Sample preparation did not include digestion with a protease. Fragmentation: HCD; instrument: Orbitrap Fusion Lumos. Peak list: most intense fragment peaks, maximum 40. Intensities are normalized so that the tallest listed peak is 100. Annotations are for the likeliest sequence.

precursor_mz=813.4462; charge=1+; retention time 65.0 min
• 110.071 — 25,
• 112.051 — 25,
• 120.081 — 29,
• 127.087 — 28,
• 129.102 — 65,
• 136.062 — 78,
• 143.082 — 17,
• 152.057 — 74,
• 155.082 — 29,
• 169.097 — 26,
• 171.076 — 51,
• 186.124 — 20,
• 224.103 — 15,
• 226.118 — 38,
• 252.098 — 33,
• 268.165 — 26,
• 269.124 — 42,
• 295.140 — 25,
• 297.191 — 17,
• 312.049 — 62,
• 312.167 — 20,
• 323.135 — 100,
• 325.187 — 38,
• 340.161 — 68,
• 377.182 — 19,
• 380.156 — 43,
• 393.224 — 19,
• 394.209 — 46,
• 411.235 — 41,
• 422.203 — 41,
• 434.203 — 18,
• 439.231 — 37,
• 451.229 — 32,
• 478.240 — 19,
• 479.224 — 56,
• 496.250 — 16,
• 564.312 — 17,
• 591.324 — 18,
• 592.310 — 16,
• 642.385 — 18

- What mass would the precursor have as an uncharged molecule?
  The calculation (m/z − 1.00728) × 1 returns 812.439 Da.

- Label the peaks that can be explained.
  642.385 y7
269.124 b3 +NGP
340.161 b4 +A
439.231 b5 +V
496.250 b6 +G
323.135 b4-NH3
422.203 b5-NH3
478.240 b6-H2O
479.224 b6-NH3
591.324 b7-H2O
592.310 b7-NH3
312.167 a4
411.235 a5
226.118 int GPA
268.165 int PAV
325.187 int GPAV

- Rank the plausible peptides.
  NGPAVGISV (0.99)

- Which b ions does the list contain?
  b3, b4, b5 and b6.

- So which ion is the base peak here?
  For m/z 323.135, the assignment is b4-NH3: the first 4 residues (NGPA), charge 1+ after loss of ammonia.

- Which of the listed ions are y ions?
  y7.